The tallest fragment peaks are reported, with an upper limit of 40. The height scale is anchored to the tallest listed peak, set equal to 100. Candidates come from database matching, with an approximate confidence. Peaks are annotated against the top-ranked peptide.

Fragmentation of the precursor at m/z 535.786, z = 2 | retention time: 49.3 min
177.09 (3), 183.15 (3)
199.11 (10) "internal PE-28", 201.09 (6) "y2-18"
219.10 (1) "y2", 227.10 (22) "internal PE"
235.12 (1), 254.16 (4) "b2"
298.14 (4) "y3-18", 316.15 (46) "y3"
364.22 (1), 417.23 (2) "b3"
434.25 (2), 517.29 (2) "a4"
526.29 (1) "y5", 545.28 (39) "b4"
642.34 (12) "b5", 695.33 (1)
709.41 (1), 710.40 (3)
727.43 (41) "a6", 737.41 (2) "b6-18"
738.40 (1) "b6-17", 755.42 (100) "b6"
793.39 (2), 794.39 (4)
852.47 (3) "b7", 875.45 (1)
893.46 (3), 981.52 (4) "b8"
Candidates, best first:
1) RPYQPLPEA (firm, 99%)
Modified residues: none
Molecular formula: C49H75N13O14
Calculated monoisotopic mass: 1069.5556 Da
Bond coverage: 7 of 8
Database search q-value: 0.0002
Source protein: Receptor expression-enhancing protein 3 (REEP3, Q6NUK4)
Organism: Homo sapiens
Precursor neutral mass: 1069.557 Da

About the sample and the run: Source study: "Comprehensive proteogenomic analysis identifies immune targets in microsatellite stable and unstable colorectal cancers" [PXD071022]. The sample material stems from Homo sapiens. Experimental condition: material: primary tumor tissue (large intestine); clinical group: mucinous adenocarcinoma; extract: HLA class I peptides (W6/32 immunoprecipitation). The experiment did not involve protease digestion of the sample. MS used: Orbitrap Ascend.